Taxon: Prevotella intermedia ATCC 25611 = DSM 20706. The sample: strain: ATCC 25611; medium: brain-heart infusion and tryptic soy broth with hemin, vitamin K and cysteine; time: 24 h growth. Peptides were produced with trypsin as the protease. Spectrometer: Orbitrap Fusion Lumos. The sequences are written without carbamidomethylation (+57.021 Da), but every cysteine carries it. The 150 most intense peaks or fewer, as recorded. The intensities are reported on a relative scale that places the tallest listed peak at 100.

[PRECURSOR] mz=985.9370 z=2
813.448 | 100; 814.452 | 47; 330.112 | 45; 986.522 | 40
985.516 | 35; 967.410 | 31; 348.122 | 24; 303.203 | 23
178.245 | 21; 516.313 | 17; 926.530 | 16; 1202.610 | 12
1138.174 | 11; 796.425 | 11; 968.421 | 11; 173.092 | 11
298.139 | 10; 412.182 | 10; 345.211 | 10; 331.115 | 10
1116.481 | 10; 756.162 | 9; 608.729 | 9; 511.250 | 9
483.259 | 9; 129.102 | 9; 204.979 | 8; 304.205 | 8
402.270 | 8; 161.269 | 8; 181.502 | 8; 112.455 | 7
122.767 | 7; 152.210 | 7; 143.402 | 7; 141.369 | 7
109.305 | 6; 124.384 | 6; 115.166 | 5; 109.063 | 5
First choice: EAM[Oxidation]FNCEM[Oxidation]IPAENVGVK
Reliability: highly likely, 90%
Theoretical neutral mass: 1969.8584 Da
Mass error: +0.5 ppm
Share of listed intensity explained: 57%
Order not fixed by the main ion series: E1-M3, F4-C6, E7-M8, P10-E12, G15-K17
Interpreted peaks: 303.203 = y3, 402.270 = y4, 516.313 = y5, 813.448 = y8, 926.530 = y9, 1202.610 = y11, 348.122 = b3, 129.102 = y1-H2O, 796.425 = y8-NH3, 330.112 = b3-H2O, 173.092 = a2, 298.139 = int. PAE, 412.182 = int. PAEN, 511.250 = int. PAENV, 304.205 = y3 13C, 331.115 = b3-H2O 13C, 814.452 = y8 13C